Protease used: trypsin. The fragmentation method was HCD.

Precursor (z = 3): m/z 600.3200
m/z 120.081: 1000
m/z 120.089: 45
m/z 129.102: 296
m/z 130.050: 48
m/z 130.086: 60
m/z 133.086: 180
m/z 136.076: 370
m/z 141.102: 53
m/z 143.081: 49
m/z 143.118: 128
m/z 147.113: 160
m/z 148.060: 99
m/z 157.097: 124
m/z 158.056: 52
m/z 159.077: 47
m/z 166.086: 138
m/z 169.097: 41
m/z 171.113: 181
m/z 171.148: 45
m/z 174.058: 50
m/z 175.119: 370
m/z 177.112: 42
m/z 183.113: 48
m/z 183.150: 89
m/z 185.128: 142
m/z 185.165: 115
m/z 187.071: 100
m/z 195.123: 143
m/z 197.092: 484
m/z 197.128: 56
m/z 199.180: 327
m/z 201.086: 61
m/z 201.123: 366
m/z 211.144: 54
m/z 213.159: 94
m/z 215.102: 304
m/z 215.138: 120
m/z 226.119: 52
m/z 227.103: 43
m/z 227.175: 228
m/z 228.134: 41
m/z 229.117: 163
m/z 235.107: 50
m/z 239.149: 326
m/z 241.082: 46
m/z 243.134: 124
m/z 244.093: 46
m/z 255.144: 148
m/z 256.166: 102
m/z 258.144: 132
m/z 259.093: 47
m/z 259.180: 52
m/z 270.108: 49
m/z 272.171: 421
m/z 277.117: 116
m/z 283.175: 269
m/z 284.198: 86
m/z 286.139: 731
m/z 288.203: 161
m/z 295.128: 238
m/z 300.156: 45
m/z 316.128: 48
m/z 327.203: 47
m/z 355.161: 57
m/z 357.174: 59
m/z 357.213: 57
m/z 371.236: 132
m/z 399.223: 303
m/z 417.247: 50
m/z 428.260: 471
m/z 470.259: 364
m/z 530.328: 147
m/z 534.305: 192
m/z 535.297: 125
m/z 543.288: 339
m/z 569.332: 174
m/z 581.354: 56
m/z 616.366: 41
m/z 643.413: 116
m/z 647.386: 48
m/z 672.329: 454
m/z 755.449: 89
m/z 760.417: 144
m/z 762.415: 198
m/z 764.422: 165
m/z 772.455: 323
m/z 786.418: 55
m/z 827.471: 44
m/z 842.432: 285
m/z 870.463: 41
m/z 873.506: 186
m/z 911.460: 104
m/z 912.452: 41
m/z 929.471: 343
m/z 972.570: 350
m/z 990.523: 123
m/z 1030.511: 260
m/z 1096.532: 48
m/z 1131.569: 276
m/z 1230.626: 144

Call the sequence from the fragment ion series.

The precursor at m/z 600.3200, charge 3+, has a neutral mass of 1797.938 Da.

Start at 19.018 (water plus a proton) and follow the y series from the C-terminus:
y1 175.119: +156.101 = R
y2 272.171: +97.052 = P
y3 371.236: +99.065 = V
y4 428.260: +57.024 = G
y5 543.288: +115.028 = D
y6 672.329: +129.041 = E
y8 842.432: +170.103 = maybe A + V, or G + L/I; order not shown
y9 929.471: +87.039 = S
y10 1030.511: +101.040 = T
y11 1131.569: +101.058 = T
y12 1230.626: +99.057 = V
From the last y ion to the whole peptide (MH+): 568.32 = a gap, left open

With a proton (1.007) as the starting point, the b ladder from the N-terminus reads:
b2 215.102: +214.095 = maybe D + V; order not shown
b3 286.139: +71.037 = A
b4 399.223: +113.084 = L/I
b5 470.259: +71.036 = A
b6 569.332: +99.073 = V

Reading, N- to C-terminus: [214.095]ALAVVTTS[170.103]EDGVPR (unresolved stretches are given as masses). Leu and Ile weigh the same, so both are written L.

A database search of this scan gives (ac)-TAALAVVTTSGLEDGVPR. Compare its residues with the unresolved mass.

214.095 Da is (ac)-TA, whose residues add up to 214.095.
170.103 Da is GL, whose residues add up to 170.106.
Its calculated mass is 1797.947 Da, and the precursor gives 1797.938.

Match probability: 0.99
Assignments: 175.119 -> y1, 197.092 -> b2-H2O, 215.102 -> b2, 255.144 -> y2-NH3, 256.166 -> internal AAL, 258.144 -> a3, 272.171 -> y2, 284.198 -> internal LAV, 286.139 -> b3, 300.156 -> internal GLE, 327.203 -> internal AALA, 371.236 -> y3, 399.223 -> b4, 428.260 -> y4, 470.259 -> b5, 543.288 -> y5, 569.332 -> b6, 672.329 -> y6, 842.432 -> y8, 911.460 -> y9-H2O, 912.452 -> y9-NH3, 929.471 -> y9, 1030.511 -> y10, 1131.569 -> y11, 1230.626 -> y12